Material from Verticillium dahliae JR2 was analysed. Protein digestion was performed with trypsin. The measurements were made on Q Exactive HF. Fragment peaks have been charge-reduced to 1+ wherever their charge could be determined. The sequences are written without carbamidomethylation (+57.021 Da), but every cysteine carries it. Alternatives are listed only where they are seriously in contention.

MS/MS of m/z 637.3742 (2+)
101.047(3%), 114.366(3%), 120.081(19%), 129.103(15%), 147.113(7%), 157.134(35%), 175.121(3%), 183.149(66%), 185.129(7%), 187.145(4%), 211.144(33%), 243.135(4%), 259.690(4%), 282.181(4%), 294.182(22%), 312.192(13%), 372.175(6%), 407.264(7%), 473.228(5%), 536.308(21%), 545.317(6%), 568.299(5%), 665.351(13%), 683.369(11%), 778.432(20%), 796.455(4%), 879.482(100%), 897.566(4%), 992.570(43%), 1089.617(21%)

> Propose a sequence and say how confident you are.
ALPLTLEELFK - confident

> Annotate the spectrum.
120.081: imm. F | 129.103: y(1)-18 | 147.113: y(1) | 157.134: a(2) | 183.149: int. LP-28 | 185.129: b(2) | 211.144: int. LP | 243.135: int. LE | 282.181: b(3) | 294.182: y(2) | 312.192: int. PLT | 372.175: int. LEE | 407.264: y(3) | 473.228: int. TLEE | 536.308: y(4) | 545.317: y(9)^2 | 665.351: y(5) | 778.432: y(6) | 879.482: y(7) | 992.570: y(8) | 1089.617: y(9)